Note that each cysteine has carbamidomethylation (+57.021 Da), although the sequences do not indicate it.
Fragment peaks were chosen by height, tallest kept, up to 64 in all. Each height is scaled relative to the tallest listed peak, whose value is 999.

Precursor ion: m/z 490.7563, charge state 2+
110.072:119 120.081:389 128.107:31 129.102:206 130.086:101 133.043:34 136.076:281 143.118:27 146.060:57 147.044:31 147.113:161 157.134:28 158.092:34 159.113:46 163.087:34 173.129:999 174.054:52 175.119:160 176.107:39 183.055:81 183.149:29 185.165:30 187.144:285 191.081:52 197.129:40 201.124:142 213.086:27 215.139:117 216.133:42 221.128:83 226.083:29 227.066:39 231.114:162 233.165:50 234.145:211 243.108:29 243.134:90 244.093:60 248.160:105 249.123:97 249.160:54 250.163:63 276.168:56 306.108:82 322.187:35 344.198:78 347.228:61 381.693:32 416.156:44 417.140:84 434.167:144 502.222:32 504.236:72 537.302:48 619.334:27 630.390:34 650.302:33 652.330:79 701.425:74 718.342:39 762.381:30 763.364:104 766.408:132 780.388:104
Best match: SLQDW[Trp->Kynurenin]ISK
How sure: 0.90
Other contenders: none close
Monoisotopic mass: 979.4975 Da
Intensity explained: 40%
Backbone bonds with an ion: 6 of 7
Observed mass: 979.498 Da
Ion assignments:
* 173.129 = a2
* 234.145 = y2
* 129.102 = y1-H2O
* 147.113 = y1
* 434.167 = int. QDW[Trp->Kynurenin]
* 201.124 = b2
* 780.388 = y6
* 763.364 = y6-NH3
* 130.086 = y1-NH3
* 652.330 = y5
* 347.228 = y3
* 537.302 = y4
* 216.133 = y2-H2O
* 381.693 = y6-H2O(2+)
* 762.381 = y6-H2O

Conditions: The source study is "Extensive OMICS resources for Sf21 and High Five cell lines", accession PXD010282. The study covers Spodoptera frugiperda and Trichoplusia ni. The sample: strain: Sf21; material: cells; extract: tryptic peptides, high pH reversed-phase prefractionated; method: MaxQuant Andromeda peak list, HCD FTMS. The peptides result from digestion with trypsin. Note that fragments of known charge are reported as if singly charged.